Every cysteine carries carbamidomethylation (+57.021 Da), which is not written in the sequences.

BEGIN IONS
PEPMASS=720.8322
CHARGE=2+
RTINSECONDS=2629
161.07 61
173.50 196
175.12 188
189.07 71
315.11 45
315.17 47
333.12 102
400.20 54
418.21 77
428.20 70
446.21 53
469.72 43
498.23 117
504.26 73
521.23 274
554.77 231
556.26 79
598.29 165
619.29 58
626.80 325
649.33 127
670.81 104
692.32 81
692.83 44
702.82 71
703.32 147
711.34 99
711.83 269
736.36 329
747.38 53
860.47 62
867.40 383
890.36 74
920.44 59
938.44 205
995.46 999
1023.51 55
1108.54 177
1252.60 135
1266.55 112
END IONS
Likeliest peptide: GMGSLGAMSKGSSDR - 0.99
Modifications: none
Formula: C55H97N19O22S2
Calculated mass: 1439.6497 Da
Precursor mass error: +0.1 ppm
Backbone bonds with an ion: 11 of 14
Peak labels: a2 161.07, y1 175.12, b2 189.07, b4-H2O 315.11, internal GSLG 315.17, b4 333.12, a5 418.21, b5-H2O 428.20, b5 446.21, y9 2+ 469.72, y10 2+ 498.23, y5 521.23, y11 2+ 554.77, b7-H2O 556.26, y12 2+ 598.29, y13 2+ 626.80, y6 649.33, y14 2+ 692.32, p-H2O 2+ 711.83, y7 736.36, y8 867.40, b10 920.44, y9 938.44, y10 995.46, y11 1108.54, y13 1252.60, b14 1266.55

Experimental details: Digested with trypsin. Fragmented by HCD.